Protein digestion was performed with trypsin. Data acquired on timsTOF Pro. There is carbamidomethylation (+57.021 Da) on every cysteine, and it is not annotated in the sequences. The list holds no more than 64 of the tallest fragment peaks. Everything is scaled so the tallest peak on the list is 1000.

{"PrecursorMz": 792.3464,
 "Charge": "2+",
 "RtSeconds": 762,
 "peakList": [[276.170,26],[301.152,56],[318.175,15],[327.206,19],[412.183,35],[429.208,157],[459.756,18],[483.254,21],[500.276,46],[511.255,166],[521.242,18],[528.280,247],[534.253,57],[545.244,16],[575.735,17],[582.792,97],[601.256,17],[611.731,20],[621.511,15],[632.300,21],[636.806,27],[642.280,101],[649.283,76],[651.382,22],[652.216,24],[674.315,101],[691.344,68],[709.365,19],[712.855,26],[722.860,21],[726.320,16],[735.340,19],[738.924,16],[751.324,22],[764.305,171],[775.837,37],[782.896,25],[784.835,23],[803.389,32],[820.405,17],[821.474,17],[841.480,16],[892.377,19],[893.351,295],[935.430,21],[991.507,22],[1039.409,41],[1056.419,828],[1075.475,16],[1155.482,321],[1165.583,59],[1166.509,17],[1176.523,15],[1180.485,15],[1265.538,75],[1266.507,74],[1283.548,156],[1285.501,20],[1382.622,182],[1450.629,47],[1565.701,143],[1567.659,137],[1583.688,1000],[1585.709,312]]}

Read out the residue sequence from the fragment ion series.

The precursor is at m/z 792.3464, its charge is 2+, and its neutral mass is 1582.678 Da.

The y ladder begins at 19.018 (water plus a proton) and is read from the C-terminus:
y2 276.170: +257.152 = perhaps E + K, or R + T (order unknown)
y4 534.253: +258.083 = possibly E + E
y5 649.283: +115.030 = D
y6 764.305: +115.022 = D
y7 893.351: +129.046 = E
y8 1056.419: +163.068 = Y
y9 1155.482: +99.063 = V
y10 1283.548: +128.066 = Q
y11 1382.622: +99.074 = V
End of the y ladder to MH+: 201.06 = perhaps N + S (order unknown)

b series, N-terminal end first, starting from the mass of a proton (1.007):
b ion 301.152: +300.145 = an unassigned stretch
b ion 429.208: +128.056 = Q
b ion 528.280: +99.072 = V
b ion 691.344: +163.064 = Y

These steps get as far as [201.06]VQVYEDD[258.083][257.152], leaving the gaps open.

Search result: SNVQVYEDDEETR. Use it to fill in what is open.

201.06: SN, 201.075 by calculation
258.083: EE, 258.085 by calculation
257.152: TR, 257.149 by calculation
Calculated mass 1582.675 Da; observed 1582.678 Da.

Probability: 99%
Identified fragments: 276.17 -> y2, 534.25 -> y4, 649.28 -> y5, 764.31 -> y6, 893.35 -> y7, 1056.42 -> y8, 1155.48 -> y9, 1283.55 -> y10, 642.28 -> y10^2, 1382.62 -> y11, 301.15 -> b3, 429.21 -> b4, 528.28 -> b5, 691.34 -> b6, 1265.54 -> y10-H2O, 1266.51 -> y10-NH3, 412.18 -> b4-NH3, 511.26 -> b5-NH3, 674.32 -> b6-NH3, 1583.69 -> parent, 327.21 -> VQV internal